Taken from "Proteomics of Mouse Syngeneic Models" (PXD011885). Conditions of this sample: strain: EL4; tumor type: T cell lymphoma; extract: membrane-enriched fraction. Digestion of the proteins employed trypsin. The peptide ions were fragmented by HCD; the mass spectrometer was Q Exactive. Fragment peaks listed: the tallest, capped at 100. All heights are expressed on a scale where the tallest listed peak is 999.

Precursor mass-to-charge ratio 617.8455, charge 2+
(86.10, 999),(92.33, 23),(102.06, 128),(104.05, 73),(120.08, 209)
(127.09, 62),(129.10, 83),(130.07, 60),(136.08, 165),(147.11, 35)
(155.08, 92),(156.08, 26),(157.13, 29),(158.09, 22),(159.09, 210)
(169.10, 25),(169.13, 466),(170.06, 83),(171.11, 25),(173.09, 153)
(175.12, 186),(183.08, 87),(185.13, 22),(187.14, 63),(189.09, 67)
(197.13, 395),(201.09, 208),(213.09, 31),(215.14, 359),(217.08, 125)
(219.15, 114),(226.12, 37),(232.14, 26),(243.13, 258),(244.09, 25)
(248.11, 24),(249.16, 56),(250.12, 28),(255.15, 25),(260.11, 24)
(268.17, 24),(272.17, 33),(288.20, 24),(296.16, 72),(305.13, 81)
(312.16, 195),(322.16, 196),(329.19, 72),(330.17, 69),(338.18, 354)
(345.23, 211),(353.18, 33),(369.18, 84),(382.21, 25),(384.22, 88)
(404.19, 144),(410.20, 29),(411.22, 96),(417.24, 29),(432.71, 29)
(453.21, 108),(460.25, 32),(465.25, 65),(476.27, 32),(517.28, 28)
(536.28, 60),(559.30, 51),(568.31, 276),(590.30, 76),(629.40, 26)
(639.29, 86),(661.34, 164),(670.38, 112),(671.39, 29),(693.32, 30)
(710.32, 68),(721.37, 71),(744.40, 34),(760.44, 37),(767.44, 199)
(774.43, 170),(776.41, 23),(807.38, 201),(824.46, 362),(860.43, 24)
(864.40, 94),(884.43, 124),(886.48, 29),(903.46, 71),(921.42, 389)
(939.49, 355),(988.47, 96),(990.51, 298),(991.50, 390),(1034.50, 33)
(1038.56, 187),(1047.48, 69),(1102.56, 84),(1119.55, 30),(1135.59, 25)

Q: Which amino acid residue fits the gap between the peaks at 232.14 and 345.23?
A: With a residue mass of 113.08, leucine or isoleucine (L/I) matches the gap of 113.09.

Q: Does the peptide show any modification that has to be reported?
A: No, none.

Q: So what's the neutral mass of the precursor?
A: Taking the proton mass 1.00728 off the m/z and then multiplying by 2 gives 1233.676 Da.

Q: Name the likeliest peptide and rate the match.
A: VPVDGPPIDIGR
Match confidence: 99%

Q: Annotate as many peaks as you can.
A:
* 175.12 = y1 +R
* 232.14 = y2 +G
* 345.23 = y3 +I
* 460.25 = y4 +D
* 767.44 = y7 +PPI
* 384.22 = y7^2
* 824.46 = y8 +G
* 939.49 = y9 +D
* 1038.56 = y10 +V
* 568.31 = y11^2 +P
* 197.13 = b2 +VP
* 411.22 = b4 +VD
* 158.09 = y1-17
* 559.30 = y11-18^2
* 169.13 = a2
* 312.16 = internal PVD
* 369.18 = internal PVDG
* 86.10 = imm(L/I)
Probable second peptide in the scan: LESELANFGPR [z=2] - b2 243.13, y2 272.17, y3 329.19, b3 330.17, y5 590.30, y6 661.34, y7 774.43, y8 903.46, y9 990.51, y10 1119.55